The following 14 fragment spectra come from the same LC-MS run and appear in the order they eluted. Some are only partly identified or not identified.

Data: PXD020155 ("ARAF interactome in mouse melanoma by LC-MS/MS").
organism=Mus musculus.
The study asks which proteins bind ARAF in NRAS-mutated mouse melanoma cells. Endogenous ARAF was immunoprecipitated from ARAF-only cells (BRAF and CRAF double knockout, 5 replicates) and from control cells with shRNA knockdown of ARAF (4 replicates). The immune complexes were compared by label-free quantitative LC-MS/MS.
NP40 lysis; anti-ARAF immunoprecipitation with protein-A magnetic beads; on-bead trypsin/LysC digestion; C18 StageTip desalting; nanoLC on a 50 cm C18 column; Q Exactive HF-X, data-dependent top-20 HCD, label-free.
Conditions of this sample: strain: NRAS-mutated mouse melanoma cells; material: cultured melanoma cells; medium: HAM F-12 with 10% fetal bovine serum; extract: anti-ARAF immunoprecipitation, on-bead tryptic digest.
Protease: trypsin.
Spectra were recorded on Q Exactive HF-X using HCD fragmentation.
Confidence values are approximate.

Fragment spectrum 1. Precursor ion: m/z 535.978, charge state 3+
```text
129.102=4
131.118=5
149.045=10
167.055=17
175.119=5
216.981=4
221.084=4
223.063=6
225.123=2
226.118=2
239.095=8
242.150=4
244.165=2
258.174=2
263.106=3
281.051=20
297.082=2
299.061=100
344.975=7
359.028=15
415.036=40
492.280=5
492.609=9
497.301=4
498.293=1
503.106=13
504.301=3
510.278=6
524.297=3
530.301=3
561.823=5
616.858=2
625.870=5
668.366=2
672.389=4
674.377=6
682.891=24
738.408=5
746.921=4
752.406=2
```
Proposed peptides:
- LQNKEHVIEALRR (99%)
Labelled peaks:
```text
129.102=4 [?]
131.118=5 [?]
149.045=10 [?]
167.055=17 [?]
175.119=5 [y1]
216.981=4 [?]
221.084=4 [?]
223.063=6 [?]
225.123=2 [b2-NH3]
226.118=2 [?]
239.095=8 [?]
242.150=4 [b2]
244.165=2 [?]
258.174=2 [y4²⁺]
263.106=3 [?]
281.051=20 [?]
297.082=2 [?]
299.061=100 [?]
344.975=7 [?]
359.028=15 [?]
415.036=40 [?]
492.280=5 [?]
492.609=9 [?]
497.301=4 [y8²⁺]
498.293=1 [?]
503.106=13 [?]
504.301=3 [?]
510.278=6 [?]
524.297=3 [?]
530.301=3 [precursor-NH3³⁺]
561.823=5 [y9²⁺]
616.858=2 [?]
625.870=5 [y10²⁺]
668.366=2 [?]
672.389=4 [?]
674.377=6 [y11-NH3²⁺]
682.891=24 [y11²⁺]
738.408=5 [y12-NH3²⁺]
746.921=4 [y12²⁺]
752.406=2 [?]
```

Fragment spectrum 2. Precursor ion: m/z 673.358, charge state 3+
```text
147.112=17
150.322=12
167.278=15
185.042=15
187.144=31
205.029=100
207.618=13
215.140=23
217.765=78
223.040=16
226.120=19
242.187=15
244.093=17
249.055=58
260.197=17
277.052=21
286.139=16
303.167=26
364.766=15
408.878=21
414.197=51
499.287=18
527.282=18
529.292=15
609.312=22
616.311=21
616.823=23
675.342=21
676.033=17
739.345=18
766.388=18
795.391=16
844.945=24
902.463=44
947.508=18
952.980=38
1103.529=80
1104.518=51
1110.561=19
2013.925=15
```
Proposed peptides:
- ITDSAGHILYAKEDATKGK (90%)
Labelled peaks:
```text
147.112=17 [y1]
150.322=12 [?]
167.278=15 [?]
185.042=15 [?]
187.144=31 [a2]
205.029=100 [?]
207.618=13 [?]
215.140=23 [b2]
217.765=78 [?]
223.040=16 [?]
226.120=19 [?]
242.187=15 [?]
244.093=17 [?]
249.055=58 [?]
260.197=17 [?]
277.052=21 [?]
286.139=16 [?]
303.167=26 [?]
364.766=15 [?]
408.878=21 [?]
414.197=51 [?]
499.287=18 [?]
527.282=18 [?]
529.292=15 [?]
609.312=22 [?]
616.311=21 [?]
616.823=23 [?]
675.342=21 [?]
676.033=17 [?]
739.345=18 [?]
766.388=18 [?]
795.391=16 [b8]
844.945=24 [y16²⁺]
902.463=44 [y17²⁺]
947.508=18 [y9]
952.980=38 [y18²⁺]
1103.529=80 [?]
1104.518=51 [?]
1110.561=19 [y10]
2013.925=15 [?]
```

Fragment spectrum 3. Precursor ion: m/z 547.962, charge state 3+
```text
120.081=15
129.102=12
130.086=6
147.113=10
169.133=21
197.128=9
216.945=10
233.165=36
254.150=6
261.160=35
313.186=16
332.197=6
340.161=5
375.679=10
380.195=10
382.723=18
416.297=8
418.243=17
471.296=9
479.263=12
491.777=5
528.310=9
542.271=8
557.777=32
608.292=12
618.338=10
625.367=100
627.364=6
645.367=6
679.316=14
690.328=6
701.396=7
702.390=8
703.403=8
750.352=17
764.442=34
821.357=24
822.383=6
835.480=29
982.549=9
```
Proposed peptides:
- TSHGPQAAAPVPGPQVK (90%)
Labelled peaks:
```text
120.081=15 [?]
129.102=12 [y1-H2O]
130.086=6 [y1-NH3]
147.113=10 [y1]
169.133=21 [?]
197.128=9 [?]
216.945=10 [?]
233.165=36 [?]
254.150=6 [int(VPG)]
261.160=35 [?]
313.186=16 [y6²⁺]
332.197=6 [?]
340.161=5 [b7²⁺]
375.679=10 [b8²⁺]
380.195=10 [int(PGPQ)]
382.723=18 [?]
416.297=8 [?]
418.243=17 [?]
471.296=9 [y4]
479.263=12 [int(PGPQV)]
491.777=5 [?]
528.310=9 [y5]
542.271=8 [?]
557.777=32 [?]
608.292=12 [?]
618.338=10 [?]
625.367=100 [y6]
627.364=6 [?]
645.367=6 [?]
679.316=14 [b7]
690.328=6 [?]
701.396=7 [?]
702.390=8 [?]
703.403=8 [?]
750.352=17 [b8]
764.442=34 [?]
821.357=24 [?]
822.383=6 [?]
835.480=29 [?]
982.549=9 [?]
```
Probable second peptide in the scan: IFAPNHVVAK, charge 2, m/z 548.32; its peaks: 261.160 (b2), 332.197 (b3), 764.442 (y7), 835.480 (y8), 982.549 (y9)

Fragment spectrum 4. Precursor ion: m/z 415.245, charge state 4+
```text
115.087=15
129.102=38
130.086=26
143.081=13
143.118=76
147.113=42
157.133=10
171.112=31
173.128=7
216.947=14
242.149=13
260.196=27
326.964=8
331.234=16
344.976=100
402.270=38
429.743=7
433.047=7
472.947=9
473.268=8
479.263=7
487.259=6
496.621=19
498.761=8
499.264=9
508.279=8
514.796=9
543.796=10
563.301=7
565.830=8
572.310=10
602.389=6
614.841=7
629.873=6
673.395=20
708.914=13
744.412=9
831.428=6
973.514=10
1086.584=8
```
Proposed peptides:
- AVAASKERSGVSLAALK (99%)
Labelled peaks:
```text
115.087=15 [int(AA-CO)]
129.102=38 [y1-H2O]
130.086=26 [y1-NH3]
143.081=13 [int(AA)]
143.118=76 [a2]
147.113=42 [y1]
157.133=10 [?]
171.112=31 [b2]
173.128=7 [?]
216.947=14 [?]
242.149=13 [b3]
260.196=27 [y2]
326.964=8 [?]
331.234=16 [y3]
344.976=100 [?]
402.270=38 [y4]
429.743=7 [?]
433.047=7 [?]
472.947=9 [y14³⁺]
473.268=8 [?]
479.263=7 [b10²⁺]
487.259=6 [?]
496.621=19 [y15³⁺]
498.761=8 [?]
499.264=9 [?]
508.279=8 [?]
514.796=9 [?]
543.796=10 [?]
563.301=7 [b12-H2O²⁺]
565.830=8 [y11²⁺]
572.310=10 [b12²⁺]
602.389=6 [y6]
614.841=7 [?]
629.873=6 [y12²⁺]
673.395=20 [y13²⁺]
708.914=13 [y14²⁺]
744.412=9 [?]
831.428=6 [?]
973.514=10 [?]
1086.584=8 [?]
```

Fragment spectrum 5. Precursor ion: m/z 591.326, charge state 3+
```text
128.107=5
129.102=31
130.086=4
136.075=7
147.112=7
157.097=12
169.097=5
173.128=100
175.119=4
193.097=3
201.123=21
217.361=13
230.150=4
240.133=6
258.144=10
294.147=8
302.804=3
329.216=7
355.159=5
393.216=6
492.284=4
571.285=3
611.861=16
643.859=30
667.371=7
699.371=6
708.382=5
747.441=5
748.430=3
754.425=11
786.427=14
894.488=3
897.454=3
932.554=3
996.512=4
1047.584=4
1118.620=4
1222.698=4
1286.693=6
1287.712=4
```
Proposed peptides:
- TVGVEPAADGKGVVVVM(ox)K (99%)
Labelled peaks:
```text
128.107=5 [?]
129.102=31 [y1-H2O]
130.086=4 [y1-NH3]
136.075=7 [?]
147.112=7 [y1]
157.097=12 [int(VG)]
169.097=5 [int(PA)]
173.128=100 [a2]
175.119=4 [?]
193.097=3 [?]
201.123=21 [b2]
217.361=13 [?]
230.150=4 [a3]
240.133=6 [b3-H2O]
258.144=10 [b3]
294.147=8 [y2]
302.804=3 [?]
329.216=7 [y3-CH4SO]
355.159=5 [int(PAAD)]
393.216=6 [y3]
492.284=4 [y4]
571.285=3 [?]
611.861=16 [y13-CH4SO²⁺]
643.859=30 [y13²⁺]
667.371=7 [?]
699.371=6 [y14-H2O²⁺]
708.382=5 [y14²⁺]
747.441=5 [y7]
748.430=3 [?]
754.425=11 [y16-CH4SO²⁺]
786.427=14 [y16²⁺]
894.488=3 [?]
897.454=3 [?]
932.554=3 [y9]
996.512=4 [?]
1047.584=4 [y10]
1118.620=4 [y11]
1222.698=4 [?]
1286.693=6 [?]
1287.712=4 [?]
```

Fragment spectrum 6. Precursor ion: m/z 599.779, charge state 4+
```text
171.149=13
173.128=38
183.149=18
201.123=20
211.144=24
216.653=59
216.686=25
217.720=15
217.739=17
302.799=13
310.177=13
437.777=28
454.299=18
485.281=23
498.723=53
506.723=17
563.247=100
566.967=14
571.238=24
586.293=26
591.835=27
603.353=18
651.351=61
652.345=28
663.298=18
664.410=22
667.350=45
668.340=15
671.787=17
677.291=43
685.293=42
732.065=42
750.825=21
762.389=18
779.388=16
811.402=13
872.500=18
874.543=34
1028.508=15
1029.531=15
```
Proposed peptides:
- RRGHNEMDEPMFTQPLM(ox)YK (60%)
- RRGHNEMDEPM(ox)FTQPLMYK (25%)
Localization is not certain.
Labelled peaks (first sequence):
```text
171.149=13 [?]
173.128=38 [?]
183.149=18 [?]
201.123=20 [?]
211.144=24 [?]
216.653=59 [?]
216.686=25 [?]
217.720=15 [?]
217.739=17 [?]
302.799=13 [?]
310.177=13 [y2]
437.777=28 [?]
454.299=18 [?]
485.281=23 [?]
498.723=53 [b8²⁺]
506.723=17 [?]
563.247=100 [b9²⁺]
566.967=14 [?]
571.238=24 [?]
586.293=26 [?]
591.835=27 [?]
603.353=18 [y5-CH4SO]
651.351=61 [?]
652.345=28 [?]
663.298=18 [?]
664.410=22 [?]
667.350=45 [y5]
668.340=15 [?]
671.787=17 [?]
677.291=43 [b11²⁺]
685.293=42 [?]
732.065=42 [?]
750.825=21 [b12²⁺]
762.389=18 [?]
779.388=16 [?]
811.402=13 [?]
872.500=18 [?]
874.543=34 [?]
1028.508=15 [?]
1029.531=15 [?]
```

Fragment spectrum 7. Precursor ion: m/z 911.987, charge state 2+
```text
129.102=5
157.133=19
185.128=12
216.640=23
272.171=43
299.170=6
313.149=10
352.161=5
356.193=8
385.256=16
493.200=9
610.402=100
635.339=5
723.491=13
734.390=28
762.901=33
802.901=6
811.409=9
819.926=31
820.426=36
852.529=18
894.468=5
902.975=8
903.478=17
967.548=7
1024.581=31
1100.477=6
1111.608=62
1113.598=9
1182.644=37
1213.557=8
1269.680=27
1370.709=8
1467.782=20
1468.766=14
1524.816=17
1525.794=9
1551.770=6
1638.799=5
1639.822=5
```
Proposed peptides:
- AINGPTSASGDEIPKLPR (99%)
Labelled peaks:
```text
129.102=5 [?]
157.133=19 [a2]
185.128=12 [b2]
216.640=23 [?]
272.171=43 [y2]
299.170=6 [b3]
313.149=10 [?]
352.161=5 [?]
356.193=8 [b4]
385.256=16 [y3]
493.200=9 [?]
610.402=100 [y5]
635.339=5 [y12²⁺]
723.491=13 [y6]
734.390=28 [y14²⁺]
762.901=33 [y15²⁺]
802.901=6 [?]
811.409=9 [y16-NH3²⁺]
819.926=31 [y16²⁺]
820.426=36 [y16²⁺ isotope]
852.529=18 [y7]
894.468=5 [?]
902.975=8 [precursor-H2O²⁺]
903.478=17 [precursor-NH3²⁺]
967.548=7 [y8]
1024.581=31 [y9]
1100.477=6 [b12]
1111.608=62 [y10]
1113.598=9 [?]
1182.644=37 [y11]
1213.557=8 [b13]
1269.680=27 [y12]
1370.709=8 [y13]
1467.782=20 [y14]
1468.766=14 [?]
1524.816=17 [y15]
1525.794=9 [?]
1551.770=6 [?]
1638.799=5 [?]
1639.822=5 [?]
```

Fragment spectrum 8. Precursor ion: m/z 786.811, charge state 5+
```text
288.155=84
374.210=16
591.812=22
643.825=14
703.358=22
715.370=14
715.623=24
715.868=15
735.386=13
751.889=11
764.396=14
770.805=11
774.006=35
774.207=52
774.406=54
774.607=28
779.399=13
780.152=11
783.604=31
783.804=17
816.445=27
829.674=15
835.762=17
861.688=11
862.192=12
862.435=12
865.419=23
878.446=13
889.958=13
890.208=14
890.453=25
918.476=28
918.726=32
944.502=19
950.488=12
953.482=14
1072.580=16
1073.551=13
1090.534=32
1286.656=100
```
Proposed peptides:
- LM(ox)LLEKDVNPGAKEETPGQRPVVTETHQLAELNEK (90%)
Labelled peaks:
```text
288.155=84 [?]
374.210=16 [b3]
591.812=22 [y10²⁺]
643.825=14 [?]
703.358=22 [y6]
715.370=14 [?]
715.623=24 [?]
715.868=15 [?]
735.386=13 [?]
751.889=11 [?]
764.396=14 [?]
770.805=11 [?]
774.006=35 [precursor-CH4SO⁵⁺]
774.207=52 [precursor-CH4SO⁵⁺ isotope]
774.406=54 [precursor-CH4SO⁵⁺ 2nd isotope]
774.607=28 [precursor-CH4SO⁵⁺ 3rd isotope]
779.399=13 [?]
780.152=11 [?]
783.604=31 [?]
783.804=17 [?]
816.445=27 [y7]
829.674=15 [?]
835.762=17 [y22³⁺]
861.688=11 [?]
862.192=12 [?]
862.435=12 [?]
865.419=23 [?]
878.446=13 [y23³⁺]
889.958=13 [?]
890.208=14 [?]
890.453=25 [?]
918.476=28 [?]
918.726=32 [?]
944.502=19 [y8]
950.488=12 [b26³⁺]
953.482=14 [y26³⁺]
1072.580=16 [b9]
1073.551=13 [y19²⁺]
1090.534=32 [?]
1286.656=100 [?]
```

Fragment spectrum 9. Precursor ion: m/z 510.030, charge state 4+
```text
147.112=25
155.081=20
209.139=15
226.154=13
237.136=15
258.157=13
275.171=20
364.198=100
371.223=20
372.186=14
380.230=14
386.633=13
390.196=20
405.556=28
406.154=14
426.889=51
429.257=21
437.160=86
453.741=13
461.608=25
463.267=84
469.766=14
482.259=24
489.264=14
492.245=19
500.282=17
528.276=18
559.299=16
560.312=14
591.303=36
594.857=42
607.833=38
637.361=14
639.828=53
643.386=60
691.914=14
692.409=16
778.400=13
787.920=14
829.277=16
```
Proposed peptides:
- (ac)-ALHVPKAPGFAQM(ox)LKDGAK (99%)
Labelled peaks:
```text
147.112=25 [y1]
155.081=20 [int(PG)]
209.139=15 [int(HV-CO)]
226.154=13 [int(PK)]
237.136=15 [int(HV)]
258.157=13 [?]
275.171=20 [y3]
364.198=100 [b3]
371.223=20 [b7-H2O²⁺]
372.186=14 [y4-H2O]
380.230=14 [b7²⁺]
386.633=13 [?]
390.196=20 [y4]
405.556=28 [?]
406.154=14 [?]
426.889=51 [y12³⁺]
429.257=21 [?]
437.160=86 [?]
453.741=13 [y8²⁺]
461.608=25 [?]
463.267=84 [b4]
469.766=14 [?]
482.259=24 [?]
489.264=14 [y9²⁺]
492.245=19 [?]
500.282=17 [y5-H2O]
528.276=18 [?]
559.299=16 [y11-CH4SO²⁺]
560.312=14 [b5]
591.303=36 [y11²⁺]
594.857=42 [?]
607.833=38 [y12-CH4SO²⁺]
637.361=14 [?]
639.828=53 [y12²⁺]
643.386=60 [?]
691.914=14 [?]
692.409=16 [?]
778.400=13 [?]
787.920=14 [y15²⁺]
829.277=16 [?]
```

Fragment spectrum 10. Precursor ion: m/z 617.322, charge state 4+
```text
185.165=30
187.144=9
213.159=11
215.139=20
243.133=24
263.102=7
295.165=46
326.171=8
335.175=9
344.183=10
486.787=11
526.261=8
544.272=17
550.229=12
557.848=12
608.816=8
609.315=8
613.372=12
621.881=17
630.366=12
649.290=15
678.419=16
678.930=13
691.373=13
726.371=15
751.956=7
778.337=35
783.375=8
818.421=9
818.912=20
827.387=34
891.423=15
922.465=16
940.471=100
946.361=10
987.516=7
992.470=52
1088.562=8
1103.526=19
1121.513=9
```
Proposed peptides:
- M(ox)SSHTETSSFLQTLTGRLPTKK (60%)
Labelled peaks:
```text
185.165=30 [?]
187.144=9 [?]
213.159=11 [?]
215.139=20 [?]
243.133=24 [?]
263.102=7 [?]
295.165=46 [?]
326.171=8 [?]
335.175=9 [?]
344.183=10 [?]
486.787=11 [?]
526.261=8 [?]
544.272=17 [?]
550.229=12 [?]
557.848=12 [y10²⁺]
608.816=8 [?]
609.315=8 [?]
613.372=12 [y11-NH3²⁺]
621.881=17 [y11²⁺]
630.366=12 [?]
649.290=15 [?]
678.419=16 [y12²⁺]
678.930=13 [?]
691.373=13 [?]
726.371=15 [?]
751.956=7 [y13²⁺]
778.337=35 [?]
783.375=8 [?]
818.421=9 [?]
818.912=20 [?]
827.387=34 [?]
891.423=15 [?]
922.465=16 [?]
940.471=100 [?]
946.361=10 [b9-H2O]
987.516=7 [?]
992.470=52 [?]
1088.562=8 [?]
1103.526=19 [?]
1121.513=9 [?]
```

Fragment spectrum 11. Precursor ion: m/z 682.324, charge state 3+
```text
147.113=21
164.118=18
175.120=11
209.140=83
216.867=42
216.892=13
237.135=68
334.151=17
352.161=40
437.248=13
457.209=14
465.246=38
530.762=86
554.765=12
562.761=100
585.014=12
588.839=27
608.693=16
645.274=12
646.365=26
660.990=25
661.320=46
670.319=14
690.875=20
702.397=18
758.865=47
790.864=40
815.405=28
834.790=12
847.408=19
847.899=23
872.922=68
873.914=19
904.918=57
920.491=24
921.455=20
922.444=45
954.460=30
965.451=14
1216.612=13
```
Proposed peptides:
- HVDIPMLDPYREEM(ox)AGR (90%)
Labelled peaks:
```text
147.113=21 [?]
164.118=18 [?]
175.120=11 [y1]
209.140=83 [a2]
216.867=42 [?]
216.892=13 [?]
237.135=68 [b2]
334.151=17 [b3-H2O]
352.161=40 [b3]
437.248=13 [a4]
457.209=14 [int(DIPM)]
465.246=38 [b4]
530.762=86 [y9-CH4SO²⁺]
554.765=12 [?]
562.761=100 [y9²⁺]
585.014=12 [?]
588.839=27 [?]
608.693=16 [?]
645.274=12 [?]
646.365=26 [?]
660.990=25 [precursor-CH4SO³⁺]
661.320=46 [precursor-CH4SO³⁺ isotope]
670.319=14 [?]
690.875=20 [?]
702.397=18 [?]
758.865=47 [y13-CH4SO²⁺]
790.864=40 [y13²⁺]
815.405=28 [y14-CH4SO²⁺]
834.790=12 [?]
847.408=19 [y14²⁺]
847.899=23 [?]
872.922=68 [y15-CH4SO²⁺]
873.914=19 [?]
904.918=57 [y15²⁺]
920.491=24 [?]
921.455=20 [b8]
922.444=45 [?]
954.460=30 [y16²⁺]
965.451=14 [?]
1216.612=13 [?]
```

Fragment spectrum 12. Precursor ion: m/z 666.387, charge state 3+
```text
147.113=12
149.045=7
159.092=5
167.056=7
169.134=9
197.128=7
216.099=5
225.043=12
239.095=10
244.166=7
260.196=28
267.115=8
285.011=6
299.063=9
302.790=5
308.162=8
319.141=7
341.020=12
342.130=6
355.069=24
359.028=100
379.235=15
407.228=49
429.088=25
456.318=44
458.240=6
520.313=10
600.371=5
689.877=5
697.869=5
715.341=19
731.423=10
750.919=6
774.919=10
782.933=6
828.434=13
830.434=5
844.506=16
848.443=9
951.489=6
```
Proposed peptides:
- IGARVYALPEDLVEVKPK (90%)
Labelled peaks:
```text
147.113=12 [y1]
149.045=7 [?]
159.092=5 [?]
167.056=7 [?]
169.134=9 [?]
197.128=7 [?]
216.099=5 [?]
225.043=12 [?]
239.095=10 [?]
244.166=7 [y2]
260.196=28 [?]
267.115=8 [?]
285.011=6 [?]
299.063=9 [?]
302.790=5 [?]
308.162=8 [?]
319.141=7 [?]
341.020=12 [?]
342.130=6 [?]
355.069=24 [?]
359.028=100 [?]
379.235=15 [?]
407.228=49 [?]
429.088=25 [?]
456.318=44 [?]
458.240=6 [?]
520.313=10 [?]
600.371=5 [y5]
689.877=5 [?]
697.869=5 [?]
715.341=19 [?]
731.423=10 [b7]
750.919=6 [y13²⁺]
774.919=10 [?]
782.933=6 [?]
828.434=13 [?]
830.434=5 [?]
844.506=16 [b8]
848.443=9 [?]
951.489=6 [?]
```

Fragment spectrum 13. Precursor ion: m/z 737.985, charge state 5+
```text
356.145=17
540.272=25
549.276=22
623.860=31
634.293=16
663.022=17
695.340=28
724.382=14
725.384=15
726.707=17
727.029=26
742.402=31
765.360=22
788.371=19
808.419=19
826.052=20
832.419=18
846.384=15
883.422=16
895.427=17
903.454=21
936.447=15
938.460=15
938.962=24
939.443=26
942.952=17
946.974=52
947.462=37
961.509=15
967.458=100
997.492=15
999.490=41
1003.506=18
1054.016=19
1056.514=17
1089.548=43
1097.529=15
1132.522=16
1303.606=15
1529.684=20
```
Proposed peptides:
- QSKPVTTPEEIAQVATISANGDKDIGNIISDAM(ox)KK (60%)
Labelled peaks:
```text
356.145=17 [int(PEE)]
540.272=25 [b10-H2O²⁺]
549.276=22 [b10²⁺]
623.860=31 [?]
634.293=16 [?]
663.022=17 [?]
695.340=28 [y6]
724.382=14 [?]
725.384=15 [b7-NH3]
726.707=17 [y21³⁺]
727.029=26 [?]
742.402=31 [b7]
765.360=22 [?]
788.371=19 [?]
808.419=19 [y7]
826.052=20 [?]
832.419=18 [b16-NH3²⁺]
846.384=15 [?]
883.422=16 [?]
895.427=17 [?]
903.454=21 [y17²⁺]
936.447=15 [?]
938.460=15 [y18-NH3²⁺]
938.962=24 [y18-NH3²⁺ isotope]
939.443=26 [?]
942.952=17 [?]
946.974=52 [y18²⁺]
947.462=37 [?]
961.509=15 [?]
967.458=100 [?]
997.492=15 [?]
999.490=41 [?]
1003.506=18 [y19²⁺]
1054.016=19 [?]
1056.514=17 [?]
1089.548=43 [y21²⁺]
1097.529=15 [b10]
1132.522=16 [?]
1303.606=15 [?]
1529.684=20 [?]
```

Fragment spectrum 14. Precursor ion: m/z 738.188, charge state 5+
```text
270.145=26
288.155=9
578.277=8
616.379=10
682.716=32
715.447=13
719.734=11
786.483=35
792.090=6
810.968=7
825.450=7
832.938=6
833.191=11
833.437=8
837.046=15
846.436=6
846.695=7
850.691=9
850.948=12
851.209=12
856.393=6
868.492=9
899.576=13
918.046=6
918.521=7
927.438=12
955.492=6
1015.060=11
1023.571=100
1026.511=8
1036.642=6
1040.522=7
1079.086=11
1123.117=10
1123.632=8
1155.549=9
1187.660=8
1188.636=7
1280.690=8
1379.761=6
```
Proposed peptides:
- SSLATM(ox)AHAQSLVEAQPNVDKLVEDHLAVQSLIR (90%)
Labelled peaks:
```text
270.145=26 [b3-H2O]
288.155=9 [b3]
578.277=8 [?]
616.379=10 [y5]
682.716=32 [y18³⁺]
715.447=13 [y6]
719.734=11 [?]
786.483=35 [y7]
792.090=6 [y21³⁺]
810.968=7 [y14²⁺]
825.450=7 [?]
832.938=6 [?]
833.191=11 [?]
833.437=8 [?]
837.046=15 [?]
846.436=6 [?]
846.695=7 [?]
850.691=9 [?]
850.948=12 [?]
851.209=12 [?]
856.393=6 [?]
868.492=9 [y15²⁺]
899.576=13 [y8]
918.046=6 [?]
918.521=7 [?]
927.438=12 [?]
955.492=6 [?]
1015.060=11 [y18-NH3²⁺]
1023.571=100 [y18²⁺]
1026.511=8 [?]
1036.642=6 [?]
1040.522=7 [?]
1079.086=11 [y19-NH3²⁺]
1123.117=10 [y20²⁺]
1123.632=8 [?]
1155.549=9 [?]
1187.660=8 [?]
1188.636=7 [?]
1280.690=8 [y11]
1379.761=6 [y12]
```